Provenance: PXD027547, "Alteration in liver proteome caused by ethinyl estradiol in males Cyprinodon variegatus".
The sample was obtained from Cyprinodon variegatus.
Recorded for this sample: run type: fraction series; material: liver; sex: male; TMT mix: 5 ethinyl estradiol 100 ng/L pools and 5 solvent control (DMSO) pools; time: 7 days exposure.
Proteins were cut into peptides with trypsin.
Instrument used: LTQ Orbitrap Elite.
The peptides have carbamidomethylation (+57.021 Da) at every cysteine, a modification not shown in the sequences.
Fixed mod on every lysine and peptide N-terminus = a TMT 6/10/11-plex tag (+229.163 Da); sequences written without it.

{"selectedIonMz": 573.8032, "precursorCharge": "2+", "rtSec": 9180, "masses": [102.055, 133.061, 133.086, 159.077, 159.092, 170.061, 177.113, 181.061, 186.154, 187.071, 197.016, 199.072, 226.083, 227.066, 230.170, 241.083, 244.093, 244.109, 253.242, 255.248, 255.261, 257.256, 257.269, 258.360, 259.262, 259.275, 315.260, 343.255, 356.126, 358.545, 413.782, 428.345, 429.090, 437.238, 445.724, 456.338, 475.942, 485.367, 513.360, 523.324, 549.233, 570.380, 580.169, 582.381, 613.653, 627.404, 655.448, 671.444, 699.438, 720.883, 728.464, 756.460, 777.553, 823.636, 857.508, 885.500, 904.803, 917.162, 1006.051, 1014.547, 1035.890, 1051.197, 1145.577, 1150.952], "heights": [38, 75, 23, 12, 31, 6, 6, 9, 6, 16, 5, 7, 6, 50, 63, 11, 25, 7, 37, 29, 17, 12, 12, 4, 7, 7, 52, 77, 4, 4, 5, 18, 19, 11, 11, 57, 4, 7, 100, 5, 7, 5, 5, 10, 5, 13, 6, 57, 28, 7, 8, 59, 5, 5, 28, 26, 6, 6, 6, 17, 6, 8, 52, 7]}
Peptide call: LLGWGEEN
How sure: tentative, 50%
Runners-up: ILGWGEEN (tentative, 50%)
Observed mass: 1145.592 Da
Ion assignments (best match): y1 +N = 133.061, b1 +L = 343.255, b2 +L = 456.338, b3 +G = 513.360, b4 +W = 699.438, b5 +G = 756.460, b6 +E = 885.500, b7 +E = 1014.547, y2-H2O = 244.093, a1 = 315.260, a2 = 428.345, a3 = 485.367, a4 = 671.444, a5 = 728.464, a6 = 857.508, internal-GE-CO = 159.077, internal-GE = 187.071, internal-GW = 244.109, imm(E) = 102.055, imm(W) = 159.092, cleaved tag = 230.170